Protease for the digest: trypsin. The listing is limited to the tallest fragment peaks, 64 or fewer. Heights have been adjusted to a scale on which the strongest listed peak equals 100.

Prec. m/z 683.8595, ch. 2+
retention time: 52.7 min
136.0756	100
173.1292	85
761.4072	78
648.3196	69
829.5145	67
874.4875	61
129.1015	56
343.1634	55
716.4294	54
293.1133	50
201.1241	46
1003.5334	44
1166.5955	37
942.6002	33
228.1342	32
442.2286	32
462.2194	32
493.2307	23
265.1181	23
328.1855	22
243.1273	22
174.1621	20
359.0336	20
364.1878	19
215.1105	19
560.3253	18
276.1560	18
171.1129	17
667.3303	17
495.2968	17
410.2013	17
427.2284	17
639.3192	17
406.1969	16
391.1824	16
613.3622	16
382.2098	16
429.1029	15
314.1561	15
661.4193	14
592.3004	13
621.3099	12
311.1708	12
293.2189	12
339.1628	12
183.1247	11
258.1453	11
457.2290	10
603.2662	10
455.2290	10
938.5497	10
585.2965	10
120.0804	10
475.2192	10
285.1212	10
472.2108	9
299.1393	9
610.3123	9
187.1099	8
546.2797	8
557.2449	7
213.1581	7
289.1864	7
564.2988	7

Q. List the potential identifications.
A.
* SLYEILSVADEK	0.99

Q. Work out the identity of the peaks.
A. 129.1015: y1-H2O, 136.0756: Y immonium, 171.1129: internal VA, 173.1292: a2, 187.1099: internal SV, 201.1241: b2, 258.1453: y2-H2O, 265.1181: internal YE-CO, 276.1560: y2, 293.1133: internal YE, 364.1878: b3, 391.1824: y3, 406.1969: internal LYE, 462.2194: y4, 475.2192: b4-H2O, 493.2307: b4, 648.3196: y6, 761.4072: y7, 874.4875: y8, 1003.5334: y9, 1166.5955: y10